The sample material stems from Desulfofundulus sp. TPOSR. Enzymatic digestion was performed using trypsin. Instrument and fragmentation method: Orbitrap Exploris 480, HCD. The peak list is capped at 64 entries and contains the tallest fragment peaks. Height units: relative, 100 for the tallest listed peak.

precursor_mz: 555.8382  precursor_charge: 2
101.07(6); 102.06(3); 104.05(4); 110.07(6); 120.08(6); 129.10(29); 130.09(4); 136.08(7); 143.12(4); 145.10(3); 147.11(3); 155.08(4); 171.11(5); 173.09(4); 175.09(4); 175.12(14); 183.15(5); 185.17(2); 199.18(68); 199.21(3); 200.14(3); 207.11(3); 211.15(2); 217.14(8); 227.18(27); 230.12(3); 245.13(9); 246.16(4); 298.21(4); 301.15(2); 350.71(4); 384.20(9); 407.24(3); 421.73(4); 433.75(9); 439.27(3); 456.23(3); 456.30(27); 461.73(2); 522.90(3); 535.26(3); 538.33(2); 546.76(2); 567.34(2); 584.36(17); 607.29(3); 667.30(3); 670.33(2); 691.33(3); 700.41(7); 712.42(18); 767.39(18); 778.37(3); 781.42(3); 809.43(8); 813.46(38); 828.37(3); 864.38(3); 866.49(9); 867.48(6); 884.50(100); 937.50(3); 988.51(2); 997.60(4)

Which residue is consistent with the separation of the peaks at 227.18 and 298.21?
The distance between the peaks is 71.03, which fits the residue mass of alanine (A), 71.04.

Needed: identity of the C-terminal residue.
Arginine, written R.

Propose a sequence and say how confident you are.
LIATQQPIAR (almost certain)

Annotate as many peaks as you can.
101.07	Q immonium
145.10	int(AT-CO)
155.08	int(AT-H2O)
173.09	int(AT)
175.12	y1
183.15	int(PI-CO)
199.18	a2
211.15	int(PI)
227.18	b2
230.12	int(TQ)
246.16	y2
298.21	b3
301.15	int(ATQ)
407.24	y7++
433.75	y8-H2O++
439.27	y4-NH3
456.30	y4
567.34	y5-NH3
584.36	y5
712.42	y6
813.46	y7
866.49	y8-H2O
867.48	y8-NH3
884.50	y8
997.60	y9

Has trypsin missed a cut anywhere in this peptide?
No site was missed.

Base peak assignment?
That's y8 at m/z 884.50, in other words the last 8 residues (ATQQPIAR), charge 1+.

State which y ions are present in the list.
y1, y2, y4, y5, y6, y7, y8 and y9.